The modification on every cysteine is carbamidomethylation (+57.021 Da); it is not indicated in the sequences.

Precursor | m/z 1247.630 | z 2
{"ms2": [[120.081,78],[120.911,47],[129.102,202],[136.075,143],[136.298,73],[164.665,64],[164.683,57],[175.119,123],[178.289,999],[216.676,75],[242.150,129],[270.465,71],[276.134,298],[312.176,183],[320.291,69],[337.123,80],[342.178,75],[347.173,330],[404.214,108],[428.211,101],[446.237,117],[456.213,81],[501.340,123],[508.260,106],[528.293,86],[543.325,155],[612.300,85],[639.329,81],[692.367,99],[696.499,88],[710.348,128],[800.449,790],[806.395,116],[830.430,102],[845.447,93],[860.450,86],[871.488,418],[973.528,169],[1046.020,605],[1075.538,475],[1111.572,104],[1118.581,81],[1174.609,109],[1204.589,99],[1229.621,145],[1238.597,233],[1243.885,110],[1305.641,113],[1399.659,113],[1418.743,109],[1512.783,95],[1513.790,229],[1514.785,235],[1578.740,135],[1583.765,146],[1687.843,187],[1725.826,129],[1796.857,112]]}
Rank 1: SSKTPPEAIALCSSLLEYTPSSR, probability 90%; alternatively FQALSMQSSPNGQFVAPSDIQLK via the M+1 peak, probability 5%
Calculated monoisotopic mass: 2493.2421 Da; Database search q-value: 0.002; Species: Mus musculus; Measured neutral mass: 2493.245 Da
Annotation, assuming the first:
175.119 → y1+
446.237 → y4+
710.348 → y6+
1399.659 → y12+
1583.765 → y14+
1046.020 → y19++
404.214 → b4+
1238.597 → b12-NH3+
136.075 → immonium Y

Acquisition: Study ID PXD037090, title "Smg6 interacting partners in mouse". The sample analysed here came from Mus musculus. The study asks how the NMD endonuclease SMG6 acts in male germ cells and whether it links to the chromatoid body and the piRNA pathway. Testis lysates from adult mice were immunoprecipitated with anti-SMG6, anti-SMG7 or rabbit IgG control, and the bound proteins were identified by mass spectrometry. The sample: material: chromatoid body from testis; genotype: Smg6 germ-cell conditional knockout (Ngn3-Cre); extract: DDX4 immunoprecipitation (chromatoid body isolation). The peptides come from proteins digested with trypsin. Peptides were fragmented with HCD and the spectra were recorded on LTQ Orbitrap Elite.